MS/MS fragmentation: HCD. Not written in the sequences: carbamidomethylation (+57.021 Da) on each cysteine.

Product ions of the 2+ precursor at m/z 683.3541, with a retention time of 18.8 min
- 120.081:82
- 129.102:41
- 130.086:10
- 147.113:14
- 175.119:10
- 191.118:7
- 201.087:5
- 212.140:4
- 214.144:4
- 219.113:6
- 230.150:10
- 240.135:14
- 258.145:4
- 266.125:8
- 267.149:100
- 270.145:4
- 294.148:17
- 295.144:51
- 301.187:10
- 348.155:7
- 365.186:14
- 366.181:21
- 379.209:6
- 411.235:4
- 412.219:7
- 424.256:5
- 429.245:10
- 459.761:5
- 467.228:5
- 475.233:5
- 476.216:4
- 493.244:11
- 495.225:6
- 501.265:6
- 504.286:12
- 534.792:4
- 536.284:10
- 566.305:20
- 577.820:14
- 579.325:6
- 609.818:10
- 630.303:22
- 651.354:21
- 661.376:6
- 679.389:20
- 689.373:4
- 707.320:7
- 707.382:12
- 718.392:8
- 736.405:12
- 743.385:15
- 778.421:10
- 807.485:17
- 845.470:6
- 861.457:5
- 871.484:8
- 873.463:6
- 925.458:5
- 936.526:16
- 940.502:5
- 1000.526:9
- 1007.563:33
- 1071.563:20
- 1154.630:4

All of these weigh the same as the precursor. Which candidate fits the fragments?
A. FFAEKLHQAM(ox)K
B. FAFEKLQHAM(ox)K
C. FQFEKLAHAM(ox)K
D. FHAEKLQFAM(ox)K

Choice A, FFAEKLHQAM(ox)K. In terms of matched b and y ions, the counts are 17 for A, 13 for B, 5 for C and 5 for D.

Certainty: confident, 99%
Peaks accounted for:
* 120.08 = F immonium
* 129.10 = y1-H2O
* 130.09 = y1-NH3
* 147.11 = y1
* 191.12 = int. FA-CO
* 201.09 = int. AE
* 219.11 = int. FA
* 230.15 = y2-CH4SO
* 240.14 = int. EK-H2O
* 258.15 = int. EK
* 266.13 = int. HQ
* 267.15 = a2
* 294.15 = y2
* 295.14 = b2
* 301.19 = y3-CH4SO
* 348.16 = y3-NH3
* 365.19 = y3
* 366.18 = b3
* 379.21 = int. LHQ
* 429.25 = y4-CH4SO
* 467.23 = a4
* 475.23 = y4-H2O
* 476.22 = y4-NH3
* 493.24 = y4
* 495.23 = b4
* 501.27 = b8^2
* 504.29 = y9-CH4SO^2
* 536.28 = y9^2
* 566.31 = y5-CH4SO
* 577.82 = y10-CH4SO^2
* 609.82 = y10^2
* 630.30 = y5
* 651.35 = precursor-CH4SO^2
* 679.39 = y6-CH4SO
* 718.39 = b6-H2O
* 736.41 = b6
* 743.39 = y6
* 807.49 = y7-CH4SO
* 845.47 = a7
* 871.48 = y7
* 873.46 = b7
* 936.53 = y8-CH4SO
* 1000.53 = y8
* 1007.56 = y9-CH4SO
* 1071.56 = y9
* 1154.63 = y10-CH4SO